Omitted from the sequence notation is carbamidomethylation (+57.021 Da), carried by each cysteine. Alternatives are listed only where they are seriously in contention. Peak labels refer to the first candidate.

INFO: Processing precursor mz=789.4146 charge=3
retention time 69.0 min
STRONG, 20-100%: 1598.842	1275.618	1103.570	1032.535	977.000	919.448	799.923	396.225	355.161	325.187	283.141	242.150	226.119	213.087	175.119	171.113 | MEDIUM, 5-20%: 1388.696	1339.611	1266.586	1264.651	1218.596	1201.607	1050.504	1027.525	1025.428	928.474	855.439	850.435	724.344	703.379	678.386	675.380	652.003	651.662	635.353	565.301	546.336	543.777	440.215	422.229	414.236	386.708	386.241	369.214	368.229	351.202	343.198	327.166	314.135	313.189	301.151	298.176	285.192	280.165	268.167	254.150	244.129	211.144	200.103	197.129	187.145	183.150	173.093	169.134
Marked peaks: 175.119 is y1 +R; 546.336 is y5; 675.380 is y6 +E; 919.448 is y8 +ED; 1032.535 is y9 +L; 1103.570 is y10 +A; 1218.596 is y11 +D; 1275.618 is y12 +G; 1388.696 is y13 +L; 1598.842 is y15 +PL; 799.923 is y15^2; 928.474 is y18^2 +GAE; 977.000 is y19^2 +P; 1027.525 is y20^2 +T; 171.113 is b2 +LG; 242.150 is b3 +A; 313.189 is b4 +A; 414.236 is b5 +T; 543.777 is y10-NH3^2; 855.439 is y16-H2O^2; 396.225 is b5-H2O; 285.192 is a4; 386.241 is a5; 173.093 is internal AT; 183.150 is internal PL-CO; 200.103 is internal GAA; 211.144 is internal PL; 226.119 is internal PGA; 244.129 is internal AAT; 301.151 is internal GAAT; 327.166 is internal ATPG; 355.161 is internal PGAE; 565.301 is internal PGAEPL
Top hit: LGAATPGAEPLLGDALEDESGKVR [99%]
Theoretical neutral mass: 2365.2125 Da; Precursor mass error: +4.0 ppm; Intensity explained: 68%; Cleavages seen: 15 of 23; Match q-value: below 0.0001; Protein: WD domain G-beta repeat/PBS lyase HEAT-like repeat protein (MXAN_0142, Q1DFZ8); Residues: 733-756; Precursor neutral mass: 2365.222 Da
Likely also present: HGLEVVHAWGMTEMSPVGTMAK, 3+, precursor 790.05. Ions: 635.353 is b6; 703.379 is y7; 1050.504 is y10; 1339.611 is y13

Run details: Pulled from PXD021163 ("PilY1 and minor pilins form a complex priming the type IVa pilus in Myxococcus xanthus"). Sample organism: Myxococcus xanthus DK 1622. For digestion, trypsin was used. These spectra were measured on Q Exactive.